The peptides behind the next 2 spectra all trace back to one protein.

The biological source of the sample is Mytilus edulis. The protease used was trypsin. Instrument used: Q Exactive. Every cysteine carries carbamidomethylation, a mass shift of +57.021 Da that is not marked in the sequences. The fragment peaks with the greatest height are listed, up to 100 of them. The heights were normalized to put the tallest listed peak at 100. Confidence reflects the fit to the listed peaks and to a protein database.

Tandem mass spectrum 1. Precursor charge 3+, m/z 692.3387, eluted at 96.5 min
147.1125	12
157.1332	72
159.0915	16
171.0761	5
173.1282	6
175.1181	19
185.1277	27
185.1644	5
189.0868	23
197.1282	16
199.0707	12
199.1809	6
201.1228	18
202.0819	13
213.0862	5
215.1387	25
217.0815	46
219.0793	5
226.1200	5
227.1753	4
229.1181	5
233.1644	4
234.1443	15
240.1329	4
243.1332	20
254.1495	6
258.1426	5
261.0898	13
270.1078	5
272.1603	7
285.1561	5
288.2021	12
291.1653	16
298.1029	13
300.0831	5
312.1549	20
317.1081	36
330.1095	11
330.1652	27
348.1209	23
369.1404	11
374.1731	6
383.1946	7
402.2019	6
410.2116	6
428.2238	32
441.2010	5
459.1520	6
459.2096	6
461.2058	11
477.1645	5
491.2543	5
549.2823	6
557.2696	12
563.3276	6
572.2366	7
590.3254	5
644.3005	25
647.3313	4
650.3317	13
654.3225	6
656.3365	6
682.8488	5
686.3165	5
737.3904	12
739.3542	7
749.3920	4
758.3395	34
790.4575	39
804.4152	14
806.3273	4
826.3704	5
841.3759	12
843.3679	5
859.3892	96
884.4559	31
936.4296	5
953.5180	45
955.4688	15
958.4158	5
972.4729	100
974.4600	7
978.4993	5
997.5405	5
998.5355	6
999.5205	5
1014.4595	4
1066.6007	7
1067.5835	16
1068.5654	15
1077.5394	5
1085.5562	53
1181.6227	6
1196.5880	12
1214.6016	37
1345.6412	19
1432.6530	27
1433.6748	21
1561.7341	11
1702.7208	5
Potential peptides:
- ALSELESMEILTNSEHGSK, secure
Peak identities: 147.1125 [y1], 157.1332 [a2], 173.1282 [internal LS-CO], 185.1277 [b2], 189.0868 [internal SE-CO], 197.1282 [internal LT-H2O], 199.0707 [internal SE-H2O], 199.1809 [internal IL-CO], 201.1228 [internal LS], 202.0819 [internal NS], 215.1387 [internal LT], 217.0815 [internal SE], 219.0793 [internal SM], 227.1753 [internal IL], 234.1443 [y2], 243.1332 [internal EL], 254.1495 [b3-H2O], 261.0898 [internal ME], 272.1603 [b3], 291.1653 [y3], 312.1549 [internal LSE-H2O], 330.1095 [internal ESM-H2O], 330.1652 [internal LSE], 348.1209 [internal ESM], 374.1731 [internal MEI], 383.1946 [b4-H2O], 410.2116 [y4-H2O], 428.2238 [y4], 459.2096 [internal SELE], 461.2058 [internal LESM], 477.1645 [internal ESME], 557.2696 [y5], 644.3005 [y6], 758.3395 [y7], 841.3759 [y8-H2O], 859.3892 [y8], 972.4729 [y9], 1085.5562 [y10], 1196.5880 [y11-H2O], 1214.6016 [y11], 1345.6412 [y12]

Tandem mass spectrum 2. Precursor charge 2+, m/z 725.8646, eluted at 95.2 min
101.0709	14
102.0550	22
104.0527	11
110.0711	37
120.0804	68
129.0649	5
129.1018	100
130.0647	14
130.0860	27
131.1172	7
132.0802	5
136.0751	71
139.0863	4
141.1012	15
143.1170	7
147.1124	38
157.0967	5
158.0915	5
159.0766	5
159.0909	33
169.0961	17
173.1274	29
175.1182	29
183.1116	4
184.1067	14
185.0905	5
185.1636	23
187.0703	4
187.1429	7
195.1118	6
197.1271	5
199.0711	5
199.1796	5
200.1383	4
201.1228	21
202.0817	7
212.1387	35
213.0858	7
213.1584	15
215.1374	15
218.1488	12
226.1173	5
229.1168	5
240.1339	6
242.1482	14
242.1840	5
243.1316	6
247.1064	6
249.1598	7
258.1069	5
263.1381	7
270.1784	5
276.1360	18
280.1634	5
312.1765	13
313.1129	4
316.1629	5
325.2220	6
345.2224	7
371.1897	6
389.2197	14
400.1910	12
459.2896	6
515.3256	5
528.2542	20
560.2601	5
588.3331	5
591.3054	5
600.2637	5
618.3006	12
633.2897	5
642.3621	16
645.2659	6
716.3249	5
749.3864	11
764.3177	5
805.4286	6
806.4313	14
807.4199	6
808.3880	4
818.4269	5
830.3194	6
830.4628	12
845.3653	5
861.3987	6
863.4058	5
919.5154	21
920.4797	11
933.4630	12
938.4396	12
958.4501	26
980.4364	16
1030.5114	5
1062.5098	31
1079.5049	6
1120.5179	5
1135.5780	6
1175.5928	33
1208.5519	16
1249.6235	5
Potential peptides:
- M[Oxidation]KLEDMVEQLAK, secure
Peak identities: 101.0709 [imm. Q], 102.0550 [imm. E], 104.0527 [imm. M], 129.1018 [y1-H2O], 130.0860 [y1-NH3], 147.1124 [y1], 200.1383 [y2-H2O], 201.1228 [y2-NH3], 212.1387 [b2-CH4SO], 218.1488 [y2], 276.1360 [b2], 325.2220 [b3-CH4SO], 389.2197 [b3], 459.2896 [y4], 588.3331 [y5], 633.2897 [b5], 863.4058 [b7], 933.4630 [y8], 1062.5098 [y9], 1175.5928 [y10]

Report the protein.
Oxysterol-binding protein (MEDL_33886, A0A8S3SNY9).

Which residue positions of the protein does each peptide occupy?
ALSELESMEILTNSEHGSK (156-174), MKLEDMVEQLAK (222-233).

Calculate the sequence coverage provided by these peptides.
Coverage: 31 of 771 residues, 4%.